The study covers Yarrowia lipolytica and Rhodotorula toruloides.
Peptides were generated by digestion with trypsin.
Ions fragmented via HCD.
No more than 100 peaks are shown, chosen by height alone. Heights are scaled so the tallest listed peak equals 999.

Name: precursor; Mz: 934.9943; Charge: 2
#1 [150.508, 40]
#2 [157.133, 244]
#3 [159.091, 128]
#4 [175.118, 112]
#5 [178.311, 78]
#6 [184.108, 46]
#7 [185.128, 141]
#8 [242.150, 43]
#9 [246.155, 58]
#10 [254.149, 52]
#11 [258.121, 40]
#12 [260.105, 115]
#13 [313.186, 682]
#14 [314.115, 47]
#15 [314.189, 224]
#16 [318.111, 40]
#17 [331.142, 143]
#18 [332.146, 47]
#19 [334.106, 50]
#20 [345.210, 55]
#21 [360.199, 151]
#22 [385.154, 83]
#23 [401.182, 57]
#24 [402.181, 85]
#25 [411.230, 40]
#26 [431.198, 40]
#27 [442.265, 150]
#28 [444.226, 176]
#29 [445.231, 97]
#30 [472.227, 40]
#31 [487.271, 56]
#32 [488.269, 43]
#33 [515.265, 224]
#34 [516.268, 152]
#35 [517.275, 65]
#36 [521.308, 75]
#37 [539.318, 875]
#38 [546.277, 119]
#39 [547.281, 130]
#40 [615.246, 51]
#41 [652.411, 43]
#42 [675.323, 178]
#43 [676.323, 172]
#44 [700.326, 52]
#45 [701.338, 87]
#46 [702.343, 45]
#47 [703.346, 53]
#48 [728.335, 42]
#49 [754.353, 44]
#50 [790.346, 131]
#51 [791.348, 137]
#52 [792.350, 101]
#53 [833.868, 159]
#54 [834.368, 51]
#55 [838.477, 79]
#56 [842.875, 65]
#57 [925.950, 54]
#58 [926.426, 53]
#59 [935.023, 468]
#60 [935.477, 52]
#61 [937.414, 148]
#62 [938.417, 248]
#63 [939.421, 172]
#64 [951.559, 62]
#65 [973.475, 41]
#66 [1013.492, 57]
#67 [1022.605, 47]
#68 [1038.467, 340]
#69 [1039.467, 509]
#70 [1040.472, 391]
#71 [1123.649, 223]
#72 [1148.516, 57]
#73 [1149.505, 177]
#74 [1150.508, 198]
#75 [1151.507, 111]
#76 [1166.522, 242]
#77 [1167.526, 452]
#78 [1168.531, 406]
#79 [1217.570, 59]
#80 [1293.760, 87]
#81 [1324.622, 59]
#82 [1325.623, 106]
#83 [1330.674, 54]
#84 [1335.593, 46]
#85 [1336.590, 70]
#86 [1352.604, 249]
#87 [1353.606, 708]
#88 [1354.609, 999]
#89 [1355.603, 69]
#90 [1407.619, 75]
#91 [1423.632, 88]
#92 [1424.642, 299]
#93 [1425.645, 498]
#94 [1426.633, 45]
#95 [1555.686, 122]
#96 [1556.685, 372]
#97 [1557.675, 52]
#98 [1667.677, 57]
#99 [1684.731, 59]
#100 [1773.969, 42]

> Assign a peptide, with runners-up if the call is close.
ELGEM(ox)GITAIWIPPPTK
Assignment confidence: near certain, 99%

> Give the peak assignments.
y5 (539.318), y10 (1123.649), y4 (442.265), Imm-W (159.091), y12 (1293.760), y7 (838.477), y5-H2O (521.308), y8 (951.559), b11 (1217.570), b10-H2O (1013.492), y3 (345.210), b12 (1330.674), b6-H2O (615.246), y9 (1022.605), y6 (652.411), b7-H2O (728.335)
Looks chimeric with: AIQMAWQTFDEWNAR (2+), giving y1 (175.118), b2 (185.128), y2 (246.155), b3 (313.186), y3 (360.199), b4 (444.226), b5 (515.265), y4 (546.277), y5 (675.323), b6 (701.338), y6 (790.346), y7 (937.414), y8 (1038.467), y9 (1166.522), y10 (1352.604), y11 (1423.632)